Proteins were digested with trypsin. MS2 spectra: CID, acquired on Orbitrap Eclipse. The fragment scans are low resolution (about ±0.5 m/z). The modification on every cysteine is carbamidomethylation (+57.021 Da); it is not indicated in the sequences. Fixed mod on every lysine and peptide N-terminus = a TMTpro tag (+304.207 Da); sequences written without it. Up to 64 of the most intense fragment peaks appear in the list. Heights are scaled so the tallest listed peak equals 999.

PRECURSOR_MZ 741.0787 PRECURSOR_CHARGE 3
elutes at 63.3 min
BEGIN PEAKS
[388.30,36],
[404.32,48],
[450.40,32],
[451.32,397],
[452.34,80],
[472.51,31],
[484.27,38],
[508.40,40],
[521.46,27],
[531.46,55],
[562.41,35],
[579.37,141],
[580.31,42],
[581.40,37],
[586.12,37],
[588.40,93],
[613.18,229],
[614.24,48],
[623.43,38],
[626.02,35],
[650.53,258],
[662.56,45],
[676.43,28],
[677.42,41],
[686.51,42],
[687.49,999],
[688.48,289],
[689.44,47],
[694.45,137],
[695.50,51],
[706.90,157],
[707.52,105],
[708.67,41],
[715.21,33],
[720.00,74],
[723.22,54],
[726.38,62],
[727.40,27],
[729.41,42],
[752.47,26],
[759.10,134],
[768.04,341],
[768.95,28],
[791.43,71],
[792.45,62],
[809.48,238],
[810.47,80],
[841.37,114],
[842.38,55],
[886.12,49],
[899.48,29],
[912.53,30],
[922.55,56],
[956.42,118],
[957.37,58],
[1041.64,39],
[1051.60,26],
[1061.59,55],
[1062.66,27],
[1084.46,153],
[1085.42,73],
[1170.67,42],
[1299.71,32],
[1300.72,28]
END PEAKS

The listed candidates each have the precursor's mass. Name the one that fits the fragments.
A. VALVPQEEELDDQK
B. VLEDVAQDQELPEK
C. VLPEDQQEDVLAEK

Answer: A

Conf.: 0.99
Assignments: 451.32 y1; 579.37 y2; 694.45 y3; 809.48 y4; 922.55 y5; 1051.60 y6; 768.04 y10(2+); 404.32 b1; 588.40 b3; 687.49 b4; 912.53 b6; 1041.64 b7; 521.46 b7(2+); 1170.67 b8; 1299.71 b9; 650.53 b9(2+); 706.90 b10(2+); 886.12 b13(2+); 562.41 y2-NH3; 676.43 y3-H2O; 677.42 y3-NH3; 791.43 y4-H2O; 759.10 y10-H2O(2+); 452.34 y1 iso1; 580.31 y2 iso1; 688.48 b4 iso1; 695.50 y3 iso1; 810.47 y4 iso1; 1300.72 b9 iso1